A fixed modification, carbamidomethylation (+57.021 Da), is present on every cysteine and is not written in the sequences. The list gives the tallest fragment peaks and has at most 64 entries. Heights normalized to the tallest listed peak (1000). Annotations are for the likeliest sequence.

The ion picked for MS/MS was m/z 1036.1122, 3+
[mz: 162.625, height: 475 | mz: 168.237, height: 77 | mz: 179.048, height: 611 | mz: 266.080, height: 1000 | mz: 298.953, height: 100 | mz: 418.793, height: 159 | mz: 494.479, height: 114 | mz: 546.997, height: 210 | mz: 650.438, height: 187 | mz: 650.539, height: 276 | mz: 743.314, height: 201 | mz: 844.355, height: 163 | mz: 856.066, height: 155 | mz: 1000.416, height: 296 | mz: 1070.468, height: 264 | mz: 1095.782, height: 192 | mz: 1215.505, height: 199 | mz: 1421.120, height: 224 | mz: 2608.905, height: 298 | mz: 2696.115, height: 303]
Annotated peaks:
179.048: y1
266.080: y2
743.314: b7
1000.416: b10
1215.505: b13
1070.468: b21++
1421.120: b27++
Peptide: AHTSSQMEGATGGPVNDNQTRPQTM(+15.99)EVSC 60%; none of these 40%
Observed mass: 3105.315 Da

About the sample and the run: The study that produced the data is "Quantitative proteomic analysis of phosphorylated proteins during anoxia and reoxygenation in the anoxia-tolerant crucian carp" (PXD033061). Organism(s): Carassius carassius. The sample: material: brain; extract: phosphopeptides (TiO2 enrichment). The proteins underwent trypsin digestion. MS instrument: Q Exactive.